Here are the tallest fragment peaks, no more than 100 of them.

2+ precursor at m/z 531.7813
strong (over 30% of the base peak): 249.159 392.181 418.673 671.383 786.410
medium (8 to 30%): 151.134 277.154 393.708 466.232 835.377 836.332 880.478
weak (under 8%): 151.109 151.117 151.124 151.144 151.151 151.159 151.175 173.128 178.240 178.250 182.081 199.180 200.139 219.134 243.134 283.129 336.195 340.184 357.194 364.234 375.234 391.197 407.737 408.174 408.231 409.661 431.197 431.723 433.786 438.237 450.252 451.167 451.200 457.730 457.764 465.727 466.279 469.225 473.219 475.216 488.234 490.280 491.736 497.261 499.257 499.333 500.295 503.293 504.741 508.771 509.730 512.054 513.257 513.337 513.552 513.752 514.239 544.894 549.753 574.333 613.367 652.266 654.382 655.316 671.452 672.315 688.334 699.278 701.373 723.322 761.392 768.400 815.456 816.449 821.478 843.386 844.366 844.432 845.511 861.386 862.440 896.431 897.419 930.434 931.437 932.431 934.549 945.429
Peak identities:
219.134  y2
375.234  y3
503.293  y4
574.333  y5
671.383  y6
336.195  y6++
786.410  y7
393.708  y7++
450.252  y8++
277.154  b2
392.181  b3
688.334  b6
844.432  b7
466.232  b8++
768.400  y7-H2O
249.159  a2
Leading candidate: YLDPAQRSL (high, 99%)
Mods: none
Error: -2.4 ppm
Matched intensity: 55%
Bonds covered: 8 of 8
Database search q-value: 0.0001
From protein: Zinc finger protein 189 (ZNF189, O75820)
Residues: 30-38
Measured neutral mass: 1061.548 Da
Stretches of unproven order: none

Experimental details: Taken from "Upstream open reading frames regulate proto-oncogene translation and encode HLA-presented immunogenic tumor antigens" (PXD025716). Sample organism: Homo sapiens. Sample conditions: material: CD34-enriched hematopoietic progenitor cells from mobilized blood; clinical group: benign (no hematological malignancy); extract: HLA class I peptides (W6/32 immunoaffinity); method: nano-LC-MS/MS, Orbitrap Fusion Lumos, CID, positive. There was no protease digestion in this experiment. Fragmented by CID.